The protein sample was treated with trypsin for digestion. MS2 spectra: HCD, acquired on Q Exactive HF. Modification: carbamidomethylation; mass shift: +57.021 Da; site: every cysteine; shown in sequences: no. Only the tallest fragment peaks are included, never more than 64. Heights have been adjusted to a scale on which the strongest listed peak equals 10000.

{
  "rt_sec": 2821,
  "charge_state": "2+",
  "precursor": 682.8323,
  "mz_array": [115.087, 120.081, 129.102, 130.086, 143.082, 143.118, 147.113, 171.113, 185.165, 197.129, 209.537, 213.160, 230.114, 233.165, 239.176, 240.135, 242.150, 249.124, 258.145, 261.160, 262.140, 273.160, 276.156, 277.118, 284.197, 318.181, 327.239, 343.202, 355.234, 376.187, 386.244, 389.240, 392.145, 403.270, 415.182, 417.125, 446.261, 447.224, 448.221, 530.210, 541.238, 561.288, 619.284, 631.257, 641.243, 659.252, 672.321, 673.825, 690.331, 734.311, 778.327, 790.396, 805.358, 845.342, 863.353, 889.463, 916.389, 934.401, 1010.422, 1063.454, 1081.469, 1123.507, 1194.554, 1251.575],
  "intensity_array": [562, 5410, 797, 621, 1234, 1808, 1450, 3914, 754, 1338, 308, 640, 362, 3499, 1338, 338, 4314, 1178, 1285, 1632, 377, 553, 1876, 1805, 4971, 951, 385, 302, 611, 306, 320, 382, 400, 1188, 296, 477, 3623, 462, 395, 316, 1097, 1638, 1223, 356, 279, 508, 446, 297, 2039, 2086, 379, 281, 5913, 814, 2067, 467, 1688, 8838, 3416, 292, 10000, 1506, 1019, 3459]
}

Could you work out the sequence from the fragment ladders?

Neutral mass 1363.650 Da (precursor m/z 682.8323, 2+).

y ladder, starting at 19.018 for water plus a proton, read from the C-terminus:
y1 147.113: +128.095 = K
y2 276.156: +129.043 = E
y3 389.240: +113.084 = L/I
y4 446.261: +57.021 = G
y5 561.288: +115.027 = D
y6 690.331: +129.043 = E
y7 805.358: +115.027 = D
y8 934.401: +129.043 = E
y9 1081.469: +147.068 = F
y10 1194.554: +113.085 = L/I
y11 1251.575: +57.021 = G
Between the last y ion and the whole peptide (MH+): 113.08 = L/I

The b ladder begins at 1.007 (a proton) and is read from the N-terminus:
b2 171.113: +170.106 = maybe A + V, or G + L/I; order not shown
b3 284.197: +113.084 = L/I

With a calculated mass of 1363.651 Da, LGLFEDEDGIEK is the matched peptide. The steps do not tell L from I, so the letters chosen there are not shown by the ladders.

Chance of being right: 0.99
Fragment assignments: 120.081 = imm F; 129.102 = y1-H2O; 130.086 = y1-NH3; 143.118 = a2; 147.113 = y1; 171.113 = b2; 233.165 = int. LF-CO; 249.124 = int. FE-CO; 258.145 = y2-H2O; 261.160 = int. LF; 276.156 = y2; 277.118 = int. FE; 284.197 = b3; 318.181 = int. GLF; 389.240 = y3; 392.145 = int. FED; 415.182 = int. EDGI; 417.125 = int. DEDG; 446.261 = y4; 447.224 = int. GLFE; 541.238 = y9^2; 561.288 = y5; 672.321 = y6-H2O; 673.825 = parent-H2O^2; 690.331 = y6; 805.358 = y7; 916.389 = y8-H2O; 934.401 = y8; 1063.454 = y9-H2O; 1081.469 = y9; 1194.554 = y10; 1251.575 = y11